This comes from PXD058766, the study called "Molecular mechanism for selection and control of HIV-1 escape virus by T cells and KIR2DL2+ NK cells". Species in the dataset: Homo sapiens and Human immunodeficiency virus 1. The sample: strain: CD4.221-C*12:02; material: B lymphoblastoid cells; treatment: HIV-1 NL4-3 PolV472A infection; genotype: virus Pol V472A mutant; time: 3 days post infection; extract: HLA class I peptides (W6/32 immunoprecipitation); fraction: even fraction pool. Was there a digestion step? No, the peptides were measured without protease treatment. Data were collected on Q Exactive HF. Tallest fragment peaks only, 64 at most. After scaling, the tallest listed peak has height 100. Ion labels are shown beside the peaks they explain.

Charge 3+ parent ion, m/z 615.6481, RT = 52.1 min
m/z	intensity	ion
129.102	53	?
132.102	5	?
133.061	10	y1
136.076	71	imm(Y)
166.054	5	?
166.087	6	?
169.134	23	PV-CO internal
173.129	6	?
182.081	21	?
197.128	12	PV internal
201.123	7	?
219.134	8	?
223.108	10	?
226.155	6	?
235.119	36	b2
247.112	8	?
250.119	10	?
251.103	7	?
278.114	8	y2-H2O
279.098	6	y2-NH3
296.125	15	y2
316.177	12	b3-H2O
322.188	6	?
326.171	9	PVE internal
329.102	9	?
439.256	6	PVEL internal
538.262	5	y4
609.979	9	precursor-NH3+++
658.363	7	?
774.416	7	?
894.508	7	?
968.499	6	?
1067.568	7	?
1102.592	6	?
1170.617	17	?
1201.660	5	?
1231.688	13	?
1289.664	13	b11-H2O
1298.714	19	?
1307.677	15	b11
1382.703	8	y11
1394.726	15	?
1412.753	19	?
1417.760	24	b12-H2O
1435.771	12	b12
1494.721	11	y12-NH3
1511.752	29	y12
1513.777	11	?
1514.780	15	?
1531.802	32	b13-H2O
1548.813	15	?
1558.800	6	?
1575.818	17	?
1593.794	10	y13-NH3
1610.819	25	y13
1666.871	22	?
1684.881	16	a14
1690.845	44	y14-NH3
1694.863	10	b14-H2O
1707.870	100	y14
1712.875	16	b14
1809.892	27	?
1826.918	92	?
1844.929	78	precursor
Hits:
1. HPVELLARDFEKNYN (prob. 99%)
Formula: C83H125N23O25
Precursor error: +0.4 ppm
Bond coverage: 8 of 14
From protein: SPARC (SPARC, P09486)
Position in protein: 211-225
Protein's organism: Homo sapiens
Precursor neutral mass: 1843.922 Da